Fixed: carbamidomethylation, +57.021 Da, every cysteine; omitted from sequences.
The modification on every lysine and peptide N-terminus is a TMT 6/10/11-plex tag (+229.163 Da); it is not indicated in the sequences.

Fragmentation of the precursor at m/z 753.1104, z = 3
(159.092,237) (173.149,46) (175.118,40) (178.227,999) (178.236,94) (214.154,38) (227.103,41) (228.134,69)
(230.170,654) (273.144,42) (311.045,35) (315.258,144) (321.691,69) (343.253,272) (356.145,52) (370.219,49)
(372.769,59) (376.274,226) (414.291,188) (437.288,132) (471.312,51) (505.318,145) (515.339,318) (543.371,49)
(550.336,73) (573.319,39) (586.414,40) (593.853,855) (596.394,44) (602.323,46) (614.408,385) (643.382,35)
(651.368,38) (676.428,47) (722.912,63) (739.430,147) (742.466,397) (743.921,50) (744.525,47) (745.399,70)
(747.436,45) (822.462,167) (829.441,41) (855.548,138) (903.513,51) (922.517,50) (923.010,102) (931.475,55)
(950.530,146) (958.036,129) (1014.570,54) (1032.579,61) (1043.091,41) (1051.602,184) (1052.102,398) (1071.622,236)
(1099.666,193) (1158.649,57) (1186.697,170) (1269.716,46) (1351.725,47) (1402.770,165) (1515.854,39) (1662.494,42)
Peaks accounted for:
593.853  y8^2
230.170  cleaved tag
742.466  b5
614.408  b4
515.339  b3
343.253  b1
1071.622  b8
376.274  y1
1099.666  y7
414.291  b2
1186.697  y8
822.462  y12^2
1402.770  y10
315.258  a1
855.548  b6
437.288  y5^2
958.036  y15^2
550.336  y7^2
228.134  VQ internal
372.769  y4^2
1158.649  b9
356.145  PEE internal
922.517  y14^2
744.525  y4
747.436  p-NH3^3
596.394  b4-H2O
227.103  PE internal
586.414  a4
1515.854  y11
651.368  y9^2
Peptide: LATVQITDSPEEIVRK (prob. 0.99)
Mods: only the fixed ones; Elemental formula: C94[13C]8H175N23[15N]2O31; Error: -0.1 ppm; Bonds covered: 12 of 15; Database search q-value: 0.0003; Taxon: Rattus norvegicus; Residues the ladder does not order: P10-E11, I13-R15

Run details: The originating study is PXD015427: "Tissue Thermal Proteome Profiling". Sample origin: Rattus norvegicus. Peptides were produced with trypsin as the protease. Spectra were acquired by HCD fragmentation; the instrument was Q Exactive.